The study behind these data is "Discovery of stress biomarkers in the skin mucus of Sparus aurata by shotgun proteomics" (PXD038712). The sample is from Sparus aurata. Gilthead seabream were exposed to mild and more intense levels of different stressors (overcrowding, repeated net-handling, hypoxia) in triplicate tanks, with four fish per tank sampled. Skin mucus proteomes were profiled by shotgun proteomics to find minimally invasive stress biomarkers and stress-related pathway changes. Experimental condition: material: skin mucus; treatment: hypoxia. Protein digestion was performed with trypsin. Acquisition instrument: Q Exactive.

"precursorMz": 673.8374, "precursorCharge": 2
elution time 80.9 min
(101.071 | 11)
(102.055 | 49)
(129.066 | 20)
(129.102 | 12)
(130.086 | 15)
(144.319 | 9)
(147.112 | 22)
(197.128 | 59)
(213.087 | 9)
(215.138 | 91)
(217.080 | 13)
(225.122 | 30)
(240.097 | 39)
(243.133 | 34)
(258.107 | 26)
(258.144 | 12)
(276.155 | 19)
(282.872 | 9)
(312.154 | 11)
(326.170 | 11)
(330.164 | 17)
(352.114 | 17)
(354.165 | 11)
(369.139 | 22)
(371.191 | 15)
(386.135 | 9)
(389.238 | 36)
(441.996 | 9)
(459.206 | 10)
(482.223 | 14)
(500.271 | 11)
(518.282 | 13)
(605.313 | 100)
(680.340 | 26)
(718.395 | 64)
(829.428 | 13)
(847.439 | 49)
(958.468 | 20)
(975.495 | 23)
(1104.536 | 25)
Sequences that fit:
1. ELEQEISELEK, 99%
PTMs: none; Elemental formula: C57H95N13O24; Calculated monoisotopic mass: 1345.6613 Da; Mass error: -0.8 ppm; Matched intensity: 80%; Bonds covered: 9 of 10; Order taken from the database: E1-L2
Peak identities: {"101.071": "immonium Q", "102.055": "a1+", "129.102": "y1-H2O+", "130.086": "y1-NH3+", "147.112": "y1+", "215.138": "a2+", "217.080": "int(SE)", "225.122": "b2-H2O+", "240.097": "int(EQ-H2O)", "243.133": "b2+", "258.107": "int(EQ)", "258.144": "y2-H2O+", "276.155": "y2+", "312.154": "int(EIS-H2O)", "330.164": "int(EIS)", "354.165": "b3-H2O+", "371.191": "int(LEQ)", "389.238": "y3+", "459.206": "int(EISE)", "482.223": "b4-H2O+", "500.271": "y4-H2O+", "518.282": "y4+", "605.313": "y5+", "718.395": "y6+", "829.428": "y7-H2O+", "847.439": "y7+", "958.468": "y8-NH3+", "975.495": "y8+", "1104.536": "y9+"}